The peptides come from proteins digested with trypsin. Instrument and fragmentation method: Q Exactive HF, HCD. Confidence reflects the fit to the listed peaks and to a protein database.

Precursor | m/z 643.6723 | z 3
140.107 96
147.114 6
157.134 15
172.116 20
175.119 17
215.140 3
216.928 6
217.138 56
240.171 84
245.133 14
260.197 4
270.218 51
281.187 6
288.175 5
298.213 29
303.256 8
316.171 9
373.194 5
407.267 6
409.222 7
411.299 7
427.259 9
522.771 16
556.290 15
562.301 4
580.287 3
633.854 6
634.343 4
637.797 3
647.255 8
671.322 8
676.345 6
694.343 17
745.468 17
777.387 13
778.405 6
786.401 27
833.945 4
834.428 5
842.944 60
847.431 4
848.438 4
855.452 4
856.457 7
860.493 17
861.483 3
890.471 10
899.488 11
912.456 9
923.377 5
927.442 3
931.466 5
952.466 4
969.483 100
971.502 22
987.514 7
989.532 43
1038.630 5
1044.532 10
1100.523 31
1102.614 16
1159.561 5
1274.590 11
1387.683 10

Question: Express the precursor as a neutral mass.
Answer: Take the m/z, subtract 1.00728, multiply what remains by 3, and you get 1927.995 Da.

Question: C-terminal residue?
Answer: E, glutamate.

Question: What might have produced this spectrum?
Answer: MILK[Propionyl]IDDIRKPGESEE
Match confidence: 90%

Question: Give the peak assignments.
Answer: 217.138: a2, 245.133: b2, 411.299: internal-ILK[Propionyl], 522.771: y9++, 562.301: y14+++, 580.287: y10++, 637.797: y11++, 647.255: y6, 694.343: y12++, 786.401: y13++, 833.945: y14-H2O++, 834.428: y14-NH3++, 842.944: y14++, 890.471: y15-H2O++, 899.488: y15++, 1044.532: y9, 1159.561: y10, 1274.590: y11, 1387.683: y12